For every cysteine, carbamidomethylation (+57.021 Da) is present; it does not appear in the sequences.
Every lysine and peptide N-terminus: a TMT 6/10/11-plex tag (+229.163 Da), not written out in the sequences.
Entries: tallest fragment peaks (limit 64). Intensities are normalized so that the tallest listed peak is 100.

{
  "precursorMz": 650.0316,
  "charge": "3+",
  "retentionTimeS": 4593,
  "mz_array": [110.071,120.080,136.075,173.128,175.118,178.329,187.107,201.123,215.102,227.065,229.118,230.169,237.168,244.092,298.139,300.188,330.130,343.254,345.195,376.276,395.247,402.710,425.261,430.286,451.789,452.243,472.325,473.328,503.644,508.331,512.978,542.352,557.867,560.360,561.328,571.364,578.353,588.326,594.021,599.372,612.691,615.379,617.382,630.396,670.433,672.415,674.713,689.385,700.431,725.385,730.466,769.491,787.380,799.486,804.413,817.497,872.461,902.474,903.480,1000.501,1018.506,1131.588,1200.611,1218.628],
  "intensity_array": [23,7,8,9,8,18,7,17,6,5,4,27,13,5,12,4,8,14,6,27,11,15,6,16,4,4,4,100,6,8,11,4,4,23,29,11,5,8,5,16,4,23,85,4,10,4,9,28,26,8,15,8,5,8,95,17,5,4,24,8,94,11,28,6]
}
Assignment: ISMQDVDLSLGSPK
Probability: 99%
Protein match: Neuroblast differentiation-associated protein AHNAK (AHNAK, Q09666) | Residues: 500-513 | Taxon: Homo sapiens | Measured neutral mass: 1947.073 Da
Ions assigned:
- 173.128: internal LS-CO
- 187.107: internal DV-CO
- 201.123: internal LS
- 215.102: internal DV
- 229.118: internal DL
- 230.169: tag ion
- 237.168: y2++
- 244.092: internal QD
- 300.188: y4-H2O++
- 330.130: internal DVD
- 343.254: b1
- 376.276: y1
- 430.286: b2
- 473.328: y2
- 542.352: y3-H2O
- 560.360: y3
- 561.328: b3
- 599.372: y4-H2O
- 617.382: y4
- 689.385: b4
- 730.466: y5
- 787.380: b5-NH3
- 799.486: y6-H2O
- 804.413: b5
- 817.497: y6
- 903.480: b6
- 1000.501: b7-H2O
- 1018.506: b7
- 1131.588: b8
- 1200.611: b9-H2O
- 1218.628: b9

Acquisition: Biological source: Homo sapiens. Recorded for this sample: material: cultured cells. The peptides come from proteins digested with trypsin. Spectra were acquired by HCD fragmentation; the instrument was Orbitrap Fusion Lumos.